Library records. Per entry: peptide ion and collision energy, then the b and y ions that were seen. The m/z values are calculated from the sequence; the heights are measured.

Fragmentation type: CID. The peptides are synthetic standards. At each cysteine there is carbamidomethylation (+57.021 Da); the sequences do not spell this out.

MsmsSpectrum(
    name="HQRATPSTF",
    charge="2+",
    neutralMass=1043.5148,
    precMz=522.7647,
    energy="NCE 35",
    moz=[166.0863, 266.1248, 267.1339, 297.6590, 346.1854, 354.1660, 389.7014, 390.2060, 422.2259, 440.2252, 451.2187, 454.2352, 493.2630, 552.2664, 594.3107, 623.3035, 778.3954, 779.4046, 879.4431, 907.4632],
    relInt=[40, 20, 120, 10, 10, 10, 70, 70, 1000, 390, 170, 10, 60, 30, 220, 20, 40, 110, 20, 120],
    label=["y_1+", "b_2+", "y_2+", "b_5++", "b_6++", "y_3+", "b_7++", "y_7++", "b_3+", "b_8++", "y_4+", "y_8++", "b_4+", "y_5+", "b_5+", "y_6+", "b_7+", "y_7+", "b_8+", "y_8+"]
)

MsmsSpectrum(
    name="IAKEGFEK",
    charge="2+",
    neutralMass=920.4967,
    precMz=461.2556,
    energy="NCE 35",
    moz=[147.1128, 185.1284, 276.1554, 313.2234, 369.1951, 388.2029, 404.7136, 423.2238, 442.2660, 480.2453, 499.2875, 609.2878, 646.3559, 737.3828, 775.3985, 808.4199],
    relInt=[80, 170, 30, 40, 1000, 10, 760, 40, 160, 290, 10, 530, 50, 840, 200, 400],
    label=["y_1+", "b_2+", "y_2+", "b_3+", "y_6++", "b_7++", "y_7++", "y_3+", "b_4+", "y_4+", "b_5+", "y_5+", "b_6+", "y_6+", "b_7+", "y_7+"]
)

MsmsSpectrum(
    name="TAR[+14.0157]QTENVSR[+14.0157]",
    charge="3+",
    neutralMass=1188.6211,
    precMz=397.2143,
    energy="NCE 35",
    moz=[173.0921, 189.1346, 236.1373, 245.1426, 276.1666, 286.6612, 309.6639, 343.2088, 351.1825, 360.1878, 375.2350, 408.2039, 457.7382, 471.2674, 489.2780, 501.2542, 509.2754, 544.7940, 572.3151, 618.3206, 701.3577, 815.4006],
    relInt=[50, 30, 30, 120, 620, 90, 20, 90, 980, 70, 320, 170, 360, 60, 1000, 60, 260, 30, 60, 60, 100, 20],
    label=["b_2+", "y_1+", "b_4++", "y_4++", "y_2+", "b_5++", "y_5++", "b_3+", "b_6++", "y_6++", "y_3+", "b_7++", "b_8++", "b_4+", "y_4+", "b_9++", "y_8++", "y_9++", "b_5+", "y_5+", "b_6+", "b_7+"]
)

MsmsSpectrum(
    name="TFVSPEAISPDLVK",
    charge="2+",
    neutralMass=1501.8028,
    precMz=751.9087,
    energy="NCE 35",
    moz=[249.1234, 348.1918, 435.2238, 474.2922, 532.2766, 534.8004, 571.3450, 578.3164, 627.8506, 658.3770, 661.3192, 701.3848, 732.3563, 771.4611, 842.4982, 845.4404, 932.4724, 971.5408, 1068.5935, 1144.5521, 1155.6256, 1254.6940, 1257.6361, 1356.7046],
    relInt=[140, 130, 170, 10, 10, 190, 190, 150, 160, 640, 40, 10, 90, 160, 80, 310, 110, 50, 1000, 10, 530, 230, 30, 70],
    label=["b_2+", "b_3+", "b_4+", "y_4+", "b_5+", "y_10++", "y_5+", "y_11++", "y_12++", "y_6+", "b_6+", "y_13++", "b_7+", "y_7+", "y_8+", "b_8+", "b_9+", "y_9+", "y_10+", "b_11+", "y_11+", "y_12+", "b_12+", "b_13+"]
)

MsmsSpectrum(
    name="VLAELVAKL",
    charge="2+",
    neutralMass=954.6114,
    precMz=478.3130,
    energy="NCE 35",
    moz=[213.1598, 260.1969, 284.1969, 331.2340, 413.2395, 428.7787, 430.3024, 526.3235, 543.3865, 625.3920, 672.4291, 696.4291, 743.4662, 824.5240, 856.5502],
    relInt=[190, 60, 30, 60, 1000, 20, 140, 130, 60, 160, 70, 270, 570, 340, 30],
    label=["b_2+", "y_2+", "b_3+", "y_3+", "b_4+", "y_8++", "y_4+", "b_5+", "y_5+", "b_6+", "y_6+", "b_7+", "y_7+", "b_8+", "y_8+"]
)

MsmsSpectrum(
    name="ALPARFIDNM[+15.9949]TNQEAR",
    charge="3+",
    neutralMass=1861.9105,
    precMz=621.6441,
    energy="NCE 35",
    moz=[328.6976, 547.7302, 604.2722, 680.8375, 718.3478, 769.4719, 809.3881, 839.9019, 844.9067],
    relInt=[22, 43, 22, 43, 22, 22, 22, 1000, 43],
    label=["b_6++", "y_9++", "y_10++", "b_12++", "y_6+", "b_7+", "b_14++", "y_14++", "b_15++"]
)

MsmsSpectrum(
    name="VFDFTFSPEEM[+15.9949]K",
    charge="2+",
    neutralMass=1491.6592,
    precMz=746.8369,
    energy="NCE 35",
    moz=[247.1441, 294.1482, 362.1711, 368.6627, 423.1908, 442.1969, 492.7208, 509.2395, 552.2334, 566.2550, 610.2871, 623.7684, 649.2861, 697.3027, 736.3182, 757.3555, 844.3876, 883.3866, 941.4404, 984.4343, 1070.4829, 1131.5027, 1199.5255, 1246.5297, 1346.5609],
    relInt=[110, 80, 260, 40, 80, 40, 100, 160, 110, 90, 290, 190, 770, 310, 1000, 170, 300, 700, 200, 590, 100, 190, 70, 250, 120],
    label=["b_2+", "y_2+", "b_3+", "y_6++", "y_3+", "y_7++", "y_8++", "b_4+", "y_4+", "y_9++", "b_5+", "y_10++", "y_5+", "y_11++", "y_6+", "b_6+", "b_7+", "y_7+", "b_8+", "y_8+", "b_9+", "y_9+", "b_10+", "y_10+", "b_11+"]
)

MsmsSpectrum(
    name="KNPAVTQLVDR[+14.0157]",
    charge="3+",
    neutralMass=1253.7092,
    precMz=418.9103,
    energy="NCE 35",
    moz=[170.6026, 189.1346, 202.1186, 243.1452, 258.6606, 304.1616, 306.1792, 322.6899, 340.1979, 370.2085, 373.2138, 403.2299, 411.2350, 426.7505, 476.2847, 506.7929, 510.3035, 516.3140, 533.7982, 563.8144, 611.3511, 644.3726, 739.4097, 852.4938],
    relInt=[10, 80, 20, 20, 150, 180, 170, 160, 20, 220, 220, 1000, 60, 290, 150, 50, 290, 490, 30, 30, 120, 60, 210, 20],
    label=["b_3++", "y_1+", "y_3++", "b_2+", "y_4++", "y_2+", "b_6++", "y_5++", "b_3+", "b_7++", "y_6++", "y_3+", "b_4+", "b_8++", "b_9++", "y_9++", "b_5+", "y_4+", "b_10++", "y_10++", "b_6+", "y_5+", "b_7+", "b_8+"]
)

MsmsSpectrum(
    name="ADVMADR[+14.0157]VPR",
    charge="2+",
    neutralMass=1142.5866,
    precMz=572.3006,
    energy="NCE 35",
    moz=[272.1717, 286.1397, 371.2401, 479.2686, 541.3569, 603.2443, 773.3610, 872.4294, 969.4822],
    relInt=[40, 10, 20, 1000, 70, 20, 10, 40, 10],
    label=["y_2+", "b_3+", "y_3+", "y_8++", "y_4+", "b_6+", "b_7+", "b_8+", "b_9+"]
)

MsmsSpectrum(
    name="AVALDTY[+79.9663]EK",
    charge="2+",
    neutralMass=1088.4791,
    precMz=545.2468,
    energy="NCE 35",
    moz=[171.1128, 242.1499, 276.1554, 310.6200, 355.2340, 460.1941, 470.2609, 509.7283, 519.1851, 571.3086, 620.2327, 735.2597, 814.3383, 848.3438, 919.3809, 943.3809],
    relInt=[140, 240, 10, 20, 140, 270, 90, 30, 70, 50, 160, 640, 20, 410, 1000, 30],
    label=["b_2+", "b_3+", "y_2+", "y_4++", "b_4+", "y_7++", "b_5+", "y_8++", "y_3+", "b_6+", "y_4+", "y_5+", "b_7+", "y_6+", "y_7+", "b_8+"]
)

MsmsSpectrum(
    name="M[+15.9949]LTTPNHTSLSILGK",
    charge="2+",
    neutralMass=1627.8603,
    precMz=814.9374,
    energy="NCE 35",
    moz=[261.1267, 317.2183, 359.2289, 362.1744, 430.3024, 463.2221, 478.2822, 517.3344, 535.3036, 556.7739, 560.2748, 583.8300, 600.2899, 630.4185, 634.3539, 656.8319, 674.3178, 684.8777, 713.3740, 717.4505, 741.4197, 818.4982, 912.4244, 955.5571, 999.4564, 1069.6000, 1112.5405, 1166.6528, 1199.5725, 1267.7004, 1312.6566, 1368.7482, 1425.7406, 1481.8323, 1482.7621],
    relInt=[93, 148, 37, 37, 56, 74, 37, 148, 37, 37, 37, 111, 148, 93, 333, 37, 56, 444, 37, 167, 315, 19, 93, 111, 74, 74, 93, 1000, 56, 167, 130, 167, 167, 56, 74],
    label=["b_2+", "y_3+", "y_7++", "b_3+", "y_4+", "b_4+", "y_9++", "y_5+", "y_10++", "b_10++", "b_5+", "y_11++", "b_11++", "y_6+", "y_12++", "b_12++", "b_6+", "y_13++", "b_13++", "y_7+", "y_14++", "y_8+", "b_8+", "y_9+", "b_9+", "y_10+", "b_10+", "y_11+", "b_11+", "y_12+", "b_12+", "y_13+", "b_13+", "y_14+", "b_14+"]
)